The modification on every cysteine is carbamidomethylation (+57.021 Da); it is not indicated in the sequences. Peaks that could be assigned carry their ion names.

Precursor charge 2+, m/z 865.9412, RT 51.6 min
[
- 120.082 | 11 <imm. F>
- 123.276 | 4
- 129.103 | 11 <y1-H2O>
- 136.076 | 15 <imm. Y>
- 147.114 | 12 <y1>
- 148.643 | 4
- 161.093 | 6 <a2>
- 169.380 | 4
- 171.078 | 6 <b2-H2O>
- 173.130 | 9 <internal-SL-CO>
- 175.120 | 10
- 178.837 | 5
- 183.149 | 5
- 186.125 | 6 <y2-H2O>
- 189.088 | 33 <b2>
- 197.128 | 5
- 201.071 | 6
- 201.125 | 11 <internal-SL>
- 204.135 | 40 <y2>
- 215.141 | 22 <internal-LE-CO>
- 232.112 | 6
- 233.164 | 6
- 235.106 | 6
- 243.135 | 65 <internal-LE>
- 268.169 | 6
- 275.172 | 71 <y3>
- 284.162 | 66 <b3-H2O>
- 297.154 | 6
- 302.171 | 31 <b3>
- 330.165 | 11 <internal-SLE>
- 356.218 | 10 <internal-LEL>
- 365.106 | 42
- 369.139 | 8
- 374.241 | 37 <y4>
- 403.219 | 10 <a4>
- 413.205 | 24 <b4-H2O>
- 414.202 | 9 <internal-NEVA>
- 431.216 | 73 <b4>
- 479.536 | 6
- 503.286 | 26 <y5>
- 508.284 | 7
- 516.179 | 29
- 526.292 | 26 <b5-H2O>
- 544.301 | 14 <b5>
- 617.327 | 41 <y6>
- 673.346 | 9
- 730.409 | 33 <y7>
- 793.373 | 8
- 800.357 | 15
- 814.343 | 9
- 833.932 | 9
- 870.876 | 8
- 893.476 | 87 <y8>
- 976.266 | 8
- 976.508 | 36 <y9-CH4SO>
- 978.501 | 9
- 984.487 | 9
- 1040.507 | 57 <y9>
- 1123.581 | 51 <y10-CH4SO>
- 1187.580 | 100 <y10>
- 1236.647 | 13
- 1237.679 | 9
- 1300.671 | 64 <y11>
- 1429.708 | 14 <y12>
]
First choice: TSLELFM[+15.9949]YLNEVAGK (confidence 99%)
Elemental formula: C78H123N17O25S
Intensity explained: 81%
Bonds covered: 13 of 14
Source protein: Argininosuccinate synthase (ASS1, P00966)
Taxon: Homo sapiens
Measured neutral mass: 1729.868 Da

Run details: The biological material was derived from Homo sapiens. Spectra were acquired by HCD fragmentation.